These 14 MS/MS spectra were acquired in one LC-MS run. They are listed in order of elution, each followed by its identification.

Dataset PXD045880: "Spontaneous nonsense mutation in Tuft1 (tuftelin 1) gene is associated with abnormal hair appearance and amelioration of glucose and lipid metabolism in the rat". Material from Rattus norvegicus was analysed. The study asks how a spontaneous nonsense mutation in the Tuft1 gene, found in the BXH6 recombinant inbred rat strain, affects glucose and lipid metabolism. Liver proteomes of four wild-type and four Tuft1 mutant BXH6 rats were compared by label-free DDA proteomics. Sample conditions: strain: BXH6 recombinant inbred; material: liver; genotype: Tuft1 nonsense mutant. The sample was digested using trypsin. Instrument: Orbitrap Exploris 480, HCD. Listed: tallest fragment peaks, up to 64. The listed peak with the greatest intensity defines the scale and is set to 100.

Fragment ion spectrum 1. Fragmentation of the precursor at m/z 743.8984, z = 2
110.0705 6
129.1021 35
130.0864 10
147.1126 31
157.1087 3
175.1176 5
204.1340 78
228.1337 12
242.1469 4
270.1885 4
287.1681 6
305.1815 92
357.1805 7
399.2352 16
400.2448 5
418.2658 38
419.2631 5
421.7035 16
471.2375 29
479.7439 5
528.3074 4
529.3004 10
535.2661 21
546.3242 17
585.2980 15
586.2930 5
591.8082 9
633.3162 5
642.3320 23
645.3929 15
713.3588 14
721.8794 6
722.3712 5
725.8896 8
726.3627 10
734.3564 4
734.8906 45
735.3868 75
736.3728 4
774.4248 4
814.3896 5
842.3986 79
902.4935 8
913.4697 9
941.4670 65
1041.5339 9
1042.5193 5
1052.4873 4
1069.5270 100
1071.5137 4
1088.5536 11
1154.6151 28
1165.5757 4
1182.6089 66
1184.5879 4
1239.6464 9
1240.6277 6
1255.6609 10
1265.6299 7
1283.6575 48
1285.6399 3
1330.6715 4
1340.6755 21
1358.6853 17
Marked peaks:
- 147.1126: y1
- 204.1340: y2
- 305.1815: y3
- 418.2658: y4
- 546.3242: y5
- 645.3929: y6
- 902.4935: y9
- 1088.5536: y11
- 1330.6715: y13
- 270.1885: b2
- 399.2352: b3
- 585.2980: b5
- 713.3588: b7
- 357.1805: b7++
- 842.3986: b8
- 421.7035: b8++
- 941.4670: b9
- 471.2375: b9++
- 1069.5270: b10
- 535.2661: b10++
- 1182.6089: b11
- 591.8082: b11++
- 1283.6575: b12
- 1340.6755: b13
- 129.1021: y1-H2O
- 130.0864: y1-NH3
- 287.1681: y3-H2O
- 529.3004: y5-NH3
- 1165.5757: b11-NH3
- 913.4697: a9
- 1041.5339: a10
- 1154.6151: a11
- 1255.6609: a12
- 734.8906: p-H2O++
- 735.3868: p-NH3++
- 228.1337: internal-VQ
First choice: RLEGEGAEVQLTGK [almost certain]
Monoisotopic mass: 1485.7787 Da
Mass error: +2.4 ppm
Protein: Serine dehydratase-like (Sdsl, A0A6N3IN21)
Organism: Rattus norvegicus
Stretches of unproven order: G4-E5, G6-A7

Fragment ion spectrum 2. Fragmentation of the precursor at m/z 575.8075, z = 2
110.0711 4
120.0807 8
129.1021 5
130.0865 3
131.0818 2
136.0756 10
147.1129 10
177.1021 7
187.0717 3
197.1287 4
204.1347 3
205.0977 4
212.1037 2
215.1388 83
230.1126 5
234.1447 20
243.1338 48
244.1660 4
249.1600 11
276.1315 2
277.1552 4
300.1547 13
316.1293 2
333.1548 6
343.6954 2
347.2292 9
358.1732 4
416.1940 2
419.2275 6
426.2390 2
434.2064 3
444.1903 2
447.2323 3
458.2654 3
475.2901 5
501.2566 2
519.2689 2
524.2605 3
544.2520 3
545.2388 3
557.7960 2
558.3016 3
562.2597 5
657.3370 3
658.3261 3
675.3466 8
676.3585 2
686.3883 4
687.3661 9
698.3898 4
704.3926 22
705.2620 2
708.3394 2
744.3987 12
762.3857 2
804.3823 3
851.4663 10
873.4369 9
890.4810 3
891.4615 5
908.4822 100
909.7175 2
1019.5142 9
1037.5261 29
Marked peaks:
- 147.1129: y1
- 234.1447: y2
- 347.2292: y3
- 475.2901: y4
- 704.3926: y6
- 851.4663: y7
- 426.2390: y7++
- 908.4822: y8
- 1037.5261: y9
- 519.2689: y9++
- 243.1338: b2
- 300.1547: b3
- 804.3823: b7
- 129.1021: y1-H2O
- 130.0865: y1-NH3
- 458.2654: y4-NH3
- 686.3883: y6-H2O
- 687.3661: y6-NH3
- 343.6954: y6-H2O++
- 890.4810: y8-H2O
- 891.4615: y8-NH3
- 1019.5142: y9-H2O
- 658.3261: b6-H2O
- 215.1388: a2
- 177.1021: internal-GF-CO
- 187.0717: internal-EG
- 205.0977: internal-GF
- 212.1037: internal-QT-H2O
- 230.1126: internal-QT
- 333.1548: internal-GFQ
- 358.1732: internal-QTQ
- 434.2064: internal-GFQT
- 120.0807: imm F
First choice: LEGFQTQISK [almost certain]
Monoisotopic mass: 1149.6030 Da
Mass error: -2.2 ppm
Stretches of unproven order: Q5-T6

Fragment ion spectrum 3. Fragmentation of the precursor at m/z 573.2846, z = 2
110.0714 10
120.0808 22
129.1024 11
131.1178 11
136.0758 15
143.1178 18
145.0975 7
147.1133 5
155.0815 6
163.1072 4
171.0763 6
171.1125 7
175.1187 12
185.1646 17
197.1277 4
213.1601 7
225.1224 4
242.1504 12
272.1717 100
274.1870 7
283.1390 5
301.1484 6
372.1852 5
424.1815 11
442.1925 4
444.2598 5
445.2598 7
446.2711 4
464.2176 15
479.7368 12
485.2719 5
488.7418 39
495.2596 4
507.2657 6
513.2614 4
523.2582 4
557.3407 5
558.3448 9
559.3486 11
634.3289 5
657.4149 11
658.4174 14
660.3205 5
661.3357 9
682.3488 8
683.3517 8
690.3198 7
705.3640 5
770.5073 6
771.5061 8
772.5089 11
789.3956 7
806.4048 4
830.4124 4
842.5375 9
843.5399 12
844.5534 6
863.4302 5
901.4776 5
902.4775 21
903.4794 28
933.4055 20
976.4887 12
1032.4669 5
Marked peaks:
- 175.1187: y1
- 274.1870: y2
- 690.3198: y5
- 933.4055: y7
- 1032.4669: y8
- 213.1601: b2
- 372.1852: y3-NH3
- 185.1646: a2
First choice: IVNEWDDVR [highly likely]
Monoisotopic mass: 1144.5513 Da
Mass error: +2.9 ppm
Protein: Ecotropic viral integration site 5 (Evi5, A0A8I5ZM01)
Organism: Rattus norvegicus
Stretches of unproven order: N3-E4, W5-D7

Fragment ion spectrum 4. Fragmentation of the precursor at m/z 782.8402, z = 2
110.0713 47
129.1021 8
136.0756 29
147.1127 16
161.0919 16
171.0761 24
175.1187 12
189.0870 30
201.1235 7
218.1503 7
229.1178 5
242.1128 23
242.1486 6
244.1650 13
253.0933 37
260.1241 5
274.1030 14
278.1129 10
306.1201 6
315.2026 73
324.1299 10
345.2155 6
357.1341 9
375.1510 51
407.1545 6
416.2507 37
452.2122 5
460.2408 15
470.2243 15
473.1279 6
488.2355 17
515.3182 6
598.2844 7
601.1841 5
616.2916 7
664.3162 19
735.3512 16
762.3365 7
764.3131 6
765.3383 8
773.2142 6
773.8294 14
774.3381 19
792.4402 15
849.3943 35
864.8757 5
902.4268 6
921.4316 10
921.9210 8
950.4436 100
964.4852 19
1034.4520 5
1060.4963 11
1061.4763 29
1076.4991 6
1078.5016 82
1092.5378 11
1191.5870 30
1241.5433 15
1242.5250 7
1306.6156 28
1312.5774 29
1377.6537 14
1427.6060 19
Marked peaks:
- 175.1187: y1
- 792.4402: y8
- 964.4852: y10
- 1092.5378: y11
- 1241.5433: y12
- 1312.5774: y13
- 1427.6060: y14
- 253.0933: b2
- 324.1299: b3
- 473.1279: b4
- 601.1841: b5
- 306.1201: b3-H2O
- 773.8294: p-H2O++
- 110.0713: imm H
- 774.3381: p-H2O++ isotope
First choice: HDAC(mmts)QGDSGGVFAVR [almost certain]
Monoisotopic mass: 1563.6558 Da
Mass error: +6.4 ppm
Stretches of unproven order: G6-D7, S8-V14
Probable second peptide in the scan: TSADLQTNAC(mmts)VTPAK (2+), giving y1 147.1127, b2 189.0870, y2 218.1503, b3 260.1241, y3 315.2026, b4 375.1510, y4 416.2507, b5 488.2355, y5 515.3182, b6 616.2916, y6 664.3162, y7 735.3512, y8 849.3943, b9 902.4268, y9 950.4436, y10 1078.5016, y11 1191.5870, y12 1306.6156, y13 1377.6537

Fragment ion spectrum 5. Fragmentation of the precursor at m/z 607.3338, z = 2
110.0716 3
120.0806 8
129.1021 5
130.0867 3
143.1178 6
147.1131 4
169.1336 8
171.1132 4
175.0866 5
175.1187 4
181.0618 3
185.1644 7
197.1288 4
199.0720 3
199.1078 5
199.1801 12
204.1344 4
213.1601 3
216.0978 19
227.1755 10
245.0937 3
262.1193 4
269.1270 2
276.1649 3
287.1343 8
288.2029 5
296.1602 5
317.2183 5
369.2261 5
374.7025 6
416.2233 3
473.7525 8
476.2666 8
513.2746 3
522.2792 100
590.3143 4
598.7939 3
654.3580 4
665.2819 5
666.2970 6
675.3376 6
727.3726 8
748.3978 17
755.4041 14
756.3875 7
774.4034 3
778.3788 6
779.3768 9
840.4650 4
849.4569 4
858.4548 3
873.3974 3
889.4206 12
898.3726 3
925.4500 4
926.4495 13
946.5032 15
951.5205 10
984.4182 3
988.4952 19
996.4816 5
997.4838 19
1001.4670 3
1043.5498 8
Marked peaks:
- 175.1187: y1
- 288.2029: y2
- 748.3978: y6
- 374.7025: y6++
- 946.5032: y8
- 473.7525: y8++
- 1043.5498: y9
- 522.2792: y9++
- 171.1132: b2
- 416.2233: y7-H2O++
- 513.2746: y9-H2O++
- 143.1178: a2
- 296.1602: internal-PPT
First choice: AVPPTPAYELR [almost certain]
Monoisotopic mass: 1212.6503 Da
Mass error: +2.3 ppm
Protein: Malonyl-CoA decarboxylase, mitochondrial (Mlycd, Q920F5)
Organism: Rattus norvegicus
Stretches of unproven order: A1-V2, P4-T5, P6-E9

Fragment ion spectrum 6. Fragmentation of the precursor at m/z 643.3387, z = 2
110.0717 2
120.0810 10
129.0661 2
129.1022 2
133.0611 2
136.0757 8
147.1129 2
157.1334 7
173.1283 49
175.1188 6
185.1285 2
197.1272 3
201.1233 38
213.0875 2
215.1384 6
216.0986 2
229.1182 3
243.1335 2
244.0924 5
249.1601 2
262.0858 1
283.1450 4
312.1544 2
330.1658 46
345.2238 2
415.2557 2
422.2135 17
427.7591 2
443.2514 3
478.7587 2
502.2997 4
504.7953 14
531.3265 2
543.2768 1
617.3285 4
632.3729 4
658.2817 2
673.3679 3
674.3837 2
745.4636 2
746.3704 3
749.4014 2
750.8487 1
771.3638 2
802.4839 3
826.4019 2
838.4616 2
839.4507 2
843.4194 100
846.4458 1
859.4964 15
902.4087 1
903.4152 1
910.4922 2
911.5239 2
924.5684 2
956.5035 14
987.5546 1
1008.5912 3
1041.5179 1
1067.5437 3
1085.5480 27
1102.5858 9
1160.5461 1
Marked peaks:
- 175.1188: y1
- 502.2997: y4
- 617.3285: y5
- 746.3704: y6
- 843.4194: y7
- 422.2135: y7++
- 956.5035: y8
- 478.7587: y8++
- 1085.5480: y9
- 543.2768: y9++
- 201.1233: b2
- 330.1658: b3
- 443.2514: b4
- 1067.5437: y9-H2O
- 312.1544: b3-H2O
- 173.1283: a2
- 415.2557: a4
- 215.1384: internal-EI-CO
- 229.1182: internal-VE
- 243.1335: internal-EI
First choice: TVEIPEDEVVR [almost certain]
Monoisotopic mass: 1284.6561 Da
Mass error: +5.2 ppm
Protein: Protein LYRIC (Mtdh, Q9Z1W6)
Organism: Rattus norvegicus
Stretches of unproven order: T1-V2, E8-V10

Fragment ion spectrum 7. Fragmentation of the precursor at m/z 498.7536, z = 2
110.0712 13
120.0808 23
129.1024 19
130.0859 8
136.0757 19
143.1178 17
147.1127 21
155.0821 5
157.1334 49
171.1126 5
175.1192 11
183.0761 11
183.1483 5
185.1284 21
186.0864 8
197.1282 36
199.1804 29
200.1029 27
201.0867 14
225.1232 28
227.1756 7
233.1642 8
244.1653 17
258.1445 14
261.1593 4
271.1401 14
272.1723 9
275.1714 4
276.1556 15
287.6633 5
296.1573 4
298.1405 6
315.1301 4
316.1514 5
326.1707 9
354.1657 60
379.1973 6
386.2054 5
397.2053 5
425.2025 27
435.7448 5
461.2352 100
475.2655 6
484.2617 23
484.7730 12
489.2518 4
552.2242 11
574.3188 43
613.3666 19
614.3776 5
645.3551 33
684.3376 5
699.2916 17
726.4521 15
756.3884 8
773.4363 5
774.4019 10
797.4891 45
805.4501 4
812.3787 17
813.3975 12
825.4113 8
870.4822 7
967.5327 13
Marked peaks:
- 147.1127: y1
- 275.1714: y2
- 552.2242: y4
- 699.2916: y5
- 812.3787: y6
- 185.1284: b2
- 129.1024: y1-H2O
- 130.0859: y1-NH3
- 258.1445: y2-NH3
- 386.2054: y3-NH3
- 157.1334: a2
- 120.0808: imm F
First choice: AILFC(mmts)QQK [almost certain]
Monoisotopic mass: 995.4932 Da
Mass error: -0.6 ppm
Protein: tRNA N6-adenosine threonylcarbamoyltransferase, mitochondrial (Osgepl1, Q4V7F3)
Organism: Rattus norvegicus
Stretches of unproven order: A1-I2, C5-Q6

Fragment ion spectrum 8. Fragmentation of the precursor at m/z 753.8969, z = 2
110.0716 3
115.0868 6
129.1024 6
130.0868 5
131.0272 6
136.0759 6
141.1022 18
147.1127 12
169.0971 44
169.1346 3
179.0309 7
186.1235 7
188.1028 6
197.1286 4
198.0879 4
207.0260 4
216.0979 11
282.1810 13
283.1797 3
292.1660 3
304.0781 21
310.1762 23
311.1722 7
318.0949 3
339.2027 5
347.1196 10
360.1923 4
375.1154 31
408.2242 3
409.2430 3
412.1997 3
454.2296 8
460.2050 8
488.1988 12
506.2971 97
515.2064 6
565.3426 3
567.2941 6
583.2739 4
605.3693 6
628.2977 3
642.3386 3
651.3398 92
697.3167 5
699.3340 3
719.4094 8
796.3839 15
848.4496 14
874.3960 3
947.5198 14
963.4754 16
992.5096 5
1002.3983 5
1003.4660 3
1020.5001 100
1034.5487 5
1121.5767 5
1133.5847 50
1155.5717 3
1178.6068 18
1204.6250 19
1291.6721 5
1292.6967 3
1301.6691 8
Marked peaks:
- 147.1127: y1
- 565.3426: y5
- 947.5198: y9
- 1034.5487: y10
- 1121.5767: y11
- 1178.6068: y12
- 1291.6721: y13
- 216.0979: b2
- 129.1024: y1-H2O
- 130.0868: y1-NH3
- 198.0879: b2-H2O
- 311.1722: b3-H2O
- 188.1028: a2
First choice: NTIGSSPVADFSAIK [highly likely]
Monoisotopic mass: 1505.7726 Da
Mass error: +4.4 ppm
Protein: Epidermal growth factor receptor pathway substrate 15 (Eps15, A0A8I5YC99)
Organism: Rattus norvegicus
Stretches of unproven order: N1-T2, P7-D10, F11-I14

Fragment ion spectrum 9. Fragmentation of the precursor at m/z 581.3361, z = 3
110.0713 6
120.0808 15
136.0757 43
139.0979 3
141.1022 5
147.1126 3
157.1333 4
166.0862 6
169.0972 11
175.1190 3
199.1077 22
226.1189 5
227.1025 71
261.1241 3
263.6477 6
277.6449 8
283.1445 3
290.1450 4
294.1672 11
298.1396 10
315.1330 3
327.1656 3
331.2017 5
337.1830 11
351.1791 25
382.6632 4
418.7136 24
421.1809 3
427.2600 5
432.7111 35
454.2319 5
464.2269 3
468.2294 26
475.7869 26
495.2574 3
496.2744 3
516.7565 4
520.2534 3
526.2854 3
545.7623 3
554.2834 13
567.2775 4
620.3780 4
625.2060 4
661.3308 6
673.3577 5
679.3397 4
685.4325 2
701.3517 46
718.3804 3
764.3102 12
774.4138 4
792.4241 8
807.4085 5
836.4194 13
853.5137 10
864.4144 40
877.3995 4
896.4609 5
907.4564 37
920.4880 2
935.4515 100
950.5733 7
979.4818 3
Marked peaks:
- 147.1126: y1
- 853.5137: y9
- 427.2600: y9++
- 950.5733: y10
- 475.7869: y10++
- 327.1656: b4
- 495.2574: b6
- 679.3397: b8
- 792.4241: b9
- 661.3308: b8-H2O
- 774.4138: b9-H2O
First choice: SPAAPAPSLPPAAAVLPSK [highly likely]
Monoisotopic mass: 1740.9774 Da
Mass error: +5.2 ppm
Protein: Reticulon-4 (Rtn4, Q9JK11)
Organism: Rattus norvegicus
Stretches of unproven order: S1-A4, P5-A6, P7-S8, P11-S18

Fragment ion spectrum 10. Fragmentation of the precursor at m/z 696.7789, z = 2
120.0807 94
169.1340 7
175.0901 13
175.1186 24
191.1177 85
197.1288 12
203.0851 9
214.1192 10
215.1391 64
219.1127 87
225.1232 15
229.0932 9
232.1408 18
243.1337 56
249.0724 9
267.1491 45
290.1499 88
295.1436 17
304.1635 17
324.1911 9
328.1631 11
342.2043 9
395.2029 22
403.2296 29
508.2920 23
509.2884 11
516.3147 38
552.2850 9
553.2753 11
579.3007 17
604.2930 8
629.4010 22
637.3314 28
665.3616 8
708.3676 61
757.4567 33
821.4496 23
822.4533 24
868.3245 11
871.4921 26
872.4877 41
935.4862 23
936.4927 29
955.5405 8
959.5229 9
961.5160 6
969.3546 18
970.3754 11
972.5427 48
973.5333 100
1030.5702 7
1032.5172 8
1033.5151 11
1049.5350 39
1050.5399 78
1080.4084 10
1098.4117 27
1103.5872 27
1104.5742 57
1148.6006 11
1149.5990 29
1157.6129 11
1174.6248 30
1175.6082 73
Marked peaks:
- 604.2930: y5
- 868.3245: y7
- 969.3546: y8
- 1098.4117: y9
- 295.1436: b2
- 1080.4084: y9-H2O
- 267.1491: a2
- 120.0807: imm F
First choice: FFETC(mmts)DLDNDK [highly likely]
Monoisotopic mass: 1391.5374 Da
Mass error: +4.2 ppm
Protein: SPARC (Sparc, P16975)
Organism: Rattus norvegicus
Stretches of unproven order: C5-D6, L7-K11
Probable second peptide in the scan: ELVNNLAEIYGR (2+), giving y1 175.1186, y2 232.1408, b2 243.1337, b3 342.2043, y3 395.2029, y5 637.3314, y6 708.3676, y7 821.4496, y9 1049.5350, y10 1148.6006

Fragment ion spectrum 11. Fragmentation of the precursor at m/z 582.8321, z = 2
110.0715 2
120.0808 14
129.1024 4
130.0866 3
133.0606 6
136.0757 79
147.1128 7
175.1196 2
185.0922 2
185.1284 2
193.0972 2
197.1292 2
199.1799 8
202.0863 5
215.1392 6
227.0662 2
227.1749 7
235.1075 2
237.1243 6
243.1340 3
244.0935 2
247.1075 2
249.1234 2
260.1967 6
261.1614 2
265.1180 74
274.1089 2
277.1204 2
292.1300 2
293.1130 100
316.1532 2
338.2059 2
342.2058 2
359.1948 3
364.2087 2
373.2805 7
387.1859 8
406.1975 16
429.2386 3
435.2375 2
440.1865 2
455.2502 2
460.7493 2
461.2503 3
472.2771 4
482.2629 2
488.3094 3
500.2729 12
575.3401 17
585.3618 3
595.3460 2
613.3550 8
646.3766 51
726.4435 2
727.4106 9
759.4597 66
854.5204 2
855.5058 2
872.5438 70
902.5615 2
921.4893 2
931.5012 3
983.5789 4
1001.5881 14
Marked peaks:
- 147.1128: y1
- 260.1967: y2
- 373.2805: y3
- 488.3094: y4
- 575.3401: y5
- 646.3766: y6
- 759.4597: y7
- 872.5438: y8
- 1001.5881: y9
- 293.1130: b2
- 406.1975: b3
- 129.1024: y1-H2O
- 130.0866: y1-NH3
- 983.5789: y9-H2O
- 265.1180: a2
- 185.1284: internal-LA
- 199.1799: internal-IL-CO
- 215.1392: internal-EI-CO
- 227.1749: internal-IL
- 243.1340: internal-EI
- 387.1859: internal-LASD
- 136.0757: imm Y
First choice: YEILASDLLK [almost certain]
Monoisotopic mass: 1163.6438 Da
Mass error: +5.0 ppm
Stretches of unproven order: none

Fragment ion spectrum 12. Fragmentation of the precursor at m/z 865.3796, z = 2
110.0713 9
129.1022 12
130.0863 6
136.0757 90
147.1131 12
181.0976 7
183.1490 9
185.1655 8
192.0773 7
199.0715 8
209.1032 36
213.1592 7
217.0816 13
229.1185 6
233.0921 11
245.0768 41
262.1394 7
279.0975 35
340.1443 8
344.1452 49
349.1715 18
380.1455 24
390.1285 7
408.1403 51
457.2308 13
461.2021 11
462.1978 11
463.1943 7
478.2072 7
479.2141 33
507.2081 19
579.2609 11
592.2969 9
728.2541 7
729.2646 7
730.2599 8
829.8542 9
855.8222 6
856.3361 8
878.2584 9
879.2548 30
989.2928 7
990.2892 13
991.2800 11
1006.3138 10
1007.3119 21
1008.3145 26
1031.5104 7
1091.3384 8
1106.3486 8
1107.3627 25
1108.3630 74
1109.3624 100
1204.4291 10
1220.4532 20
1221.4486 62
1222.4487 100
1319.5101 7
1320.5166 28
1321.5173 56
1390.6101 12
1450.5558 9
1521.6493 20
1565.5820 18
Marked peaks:
- 1031.5104: y8
- 1390.6101: y11
- 1521.6493: y12
- 829.8542: y13++
- 209.1032: b2
- 340.1443: b3
- 110.0713: imm H
- 136.0757: imm Y
First choice: AHMDEDGYFWFVGR [highly likely]
Monoisotopic mass: 1728.7355 Da
Mass error: +5.3 ppm
Protein: Acyl-coenzyme A synthetase ACSM5, mitochondrial (Acsm5, Q6AYT9)
Organism: Rattus norvegicus
Stretches of unproven order: D4-D6, G7-R14

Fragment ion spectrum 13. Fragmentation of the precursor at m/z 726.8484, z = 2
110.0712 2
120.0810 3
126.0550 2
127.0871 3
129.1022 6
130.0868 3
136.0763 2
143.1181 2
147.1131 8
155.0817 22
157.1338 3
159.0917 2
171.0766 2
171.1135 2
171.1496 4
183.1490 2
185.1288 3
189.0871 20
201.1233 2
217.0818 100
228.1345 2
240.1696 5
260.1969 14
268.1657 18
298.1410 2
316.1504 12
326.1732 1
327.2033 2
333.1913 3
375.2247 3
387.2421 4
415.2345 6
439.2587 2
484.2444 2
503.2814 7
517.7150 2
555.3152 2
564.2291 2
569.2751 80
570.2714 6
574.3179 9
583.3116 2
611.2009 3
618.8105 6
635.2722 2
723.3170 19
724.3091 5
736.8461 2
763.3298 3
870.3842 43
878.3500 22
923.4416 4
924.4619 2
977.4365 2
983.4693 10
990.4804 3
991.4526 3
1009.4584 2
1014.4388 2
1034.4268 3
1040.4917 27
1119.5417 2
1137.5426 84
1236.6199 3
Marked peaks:
- 147.1131: y1
- 260.1969: y2
- 375.2247: y3
- 503.2814: y5
- 574.3179: y6
- 723.3170: y7
- 870.3842: y8
- 983.4693: y9
- 1040.4917: y10
- 1137.5426: y11
- 569.2751: y11++
- 1236.6199: y12
- 618.8105: y12++
- 217.0818: b2
- 316.1504: b3
- 583.3116: b6
- 129.1022: y1-H2O
- 130.0868: y1-NH3
- 1119.5417: y11-H2O
- 298.1410: b3-H2O
- 189.0871: a2
- 555.3152: a6
- 127.0871: internal-PG-CO
- 143.1181: internal-GI-CO
- 155.0817: internal-PG
- 171.1135: internal-GI
- 268.1657: internal-PGI
- 326.1732: internal-EVP
- 415.2345: internal-PGIF
- 564.2291: internal-PGIFC(mmts)
- 635.2722: internal-PGIFC(mmts)A
- 120.0810: imm F
First choice: SEVPGIFC(mmts)AGADLK [almost certain]
Monoisotopic mass: 1451.6789 Da
Mass error: +2.3 ppm
Protein: Methylglutaconyl-CoA hydratase, mitochondrial (Auh, F1LU71)
Organism: Rattus norvegicus
Stretches of unproven order: S1-E2, G10-A11

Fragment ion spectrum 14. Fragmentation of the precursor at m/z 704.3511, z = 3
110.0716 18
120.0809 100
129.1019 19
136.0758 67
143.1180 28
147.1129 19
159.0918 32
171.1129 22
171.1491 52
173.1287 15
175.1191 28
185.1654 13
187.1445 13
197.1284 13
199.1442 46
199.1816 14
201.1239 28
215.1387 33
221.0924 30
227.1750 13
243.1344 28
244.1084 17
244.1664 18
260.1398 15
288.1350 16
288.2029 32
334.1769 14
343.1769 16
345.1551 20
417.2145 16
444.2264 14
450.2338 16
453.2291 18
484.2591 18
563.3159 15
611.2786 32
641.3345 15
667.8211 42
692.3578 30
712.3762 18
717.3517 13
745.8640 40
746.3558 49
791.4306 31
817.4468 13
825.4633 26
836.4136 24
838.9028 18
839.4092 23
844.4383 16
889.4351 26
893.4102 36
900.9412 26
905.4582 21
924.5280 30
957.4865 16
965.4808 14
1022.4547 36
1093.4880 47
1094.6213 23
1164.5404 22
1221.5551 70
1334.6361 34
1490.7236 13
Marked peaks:
- 175.1191: y1
- 484.2591: y4
- 746.3558: y6
- 893.4102: y7
- 1022.4547: y8
- 1093.4880: y9
- 1164.5404: y10
- 1221.5551: y11
- 611.2786: y11++
- 1334.6361: y12
- 667.8211: y12++
- 717.3517: y13++
- 1490.7236: y14
- 745.8640: y14++
- 838.9028: y15++
- 889.4351: y16++
- 221.0924: b2
- 334.1769: b3
- 965.4808: y18-H2O++
- 417.2145: b4-H2O
- 143.1180: internal-GI-CO
- 171.1129: internal-GI
- 187.1445: internal-IT-CO
- 197.1284: internal-IT-H2O
- 215.1387: internal-IT
- 244.1084: internal-WG
- 260.1398: internal-TW-CO
- 288.1350: internal-TW
- 343.1769: internal-WGV
- 345.1551: internal-TWG
- 444.2264: internal-TWGV
- 110.0716: imm H
- 120.0809: imm F
- 136.0758: imm Y
- 159.0918: imm W
- 839.4092: y15++ isotope
First choice: YGITWGVLGAAEFC(mmts)LHTAR [almost certain]
Monoisotopic mass: 2110.0128 Da
Mass error: +8.8 ppm
Protein: Glutaryl-CoA dehydrogenase, mitochondrial (Gcdh, A6IY64)
Organism: Rattus norvegicus
Stretches of unproven order: Y1-G2, C14-L15, H16-A18
Probable second peptide in the scan: VVIEAC(mmts)DELGIVLAHTDLR (3+), giving b2 199.1442, y2 288.2029, y5 641.3345, y6 712.3762, y7 825.4633, y8 924.5280